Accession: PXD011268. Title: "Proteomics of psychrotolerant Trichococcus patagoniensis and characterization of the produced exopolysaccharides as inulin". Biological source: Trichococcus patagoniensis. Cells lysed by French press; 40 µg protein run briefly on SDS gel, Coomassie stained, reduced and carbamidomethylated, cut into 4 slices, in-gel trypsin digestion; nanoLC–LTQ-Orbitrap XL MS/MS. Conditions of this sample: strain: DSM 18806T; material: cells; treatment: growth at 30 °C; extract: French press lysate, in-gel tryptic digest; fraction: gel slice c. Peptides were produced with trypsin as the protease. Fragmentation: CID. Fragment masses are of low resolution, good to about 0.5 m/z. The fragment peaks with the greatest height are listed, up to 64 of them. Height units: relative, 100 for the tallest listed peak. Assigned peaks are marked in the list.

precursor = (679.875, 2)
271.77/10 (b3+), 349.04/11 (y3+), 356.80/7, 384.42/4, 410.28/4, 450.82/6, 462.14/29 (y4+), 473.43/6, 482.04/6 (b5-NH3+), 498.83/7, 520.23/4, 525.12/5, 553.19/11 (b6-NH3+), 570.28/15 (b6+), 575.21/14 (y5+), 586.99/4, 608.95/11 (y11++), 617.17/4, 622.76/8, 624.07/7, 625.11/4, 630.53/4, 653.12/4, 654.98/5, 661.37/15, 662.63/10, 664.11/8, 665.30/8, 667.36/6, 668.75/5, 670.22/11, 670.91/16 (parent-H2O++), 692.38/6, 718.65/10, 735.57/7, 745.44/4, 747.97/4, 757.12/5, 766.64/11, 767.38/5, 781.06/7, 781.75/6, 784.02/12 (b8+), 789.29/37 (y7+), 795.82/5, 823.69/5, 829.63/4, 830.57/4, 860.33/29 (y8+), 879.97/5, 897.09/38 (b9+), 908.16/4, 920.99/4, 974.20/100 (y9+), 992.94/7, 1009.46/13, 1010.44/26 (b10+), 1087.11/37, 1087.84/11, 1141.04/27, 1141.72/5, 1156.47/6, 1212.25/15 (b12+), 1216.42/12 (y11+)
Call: AAEINADVILMAK (firm)
Modified residues: none; Chemical formula: C59H103N15O19S; Backbone bonds with an ion: 9 of 12; Source protein: Uridylate kinase (pyrH, A0A2T5IKA7); Order taken from the database: D7-V8, M11-A12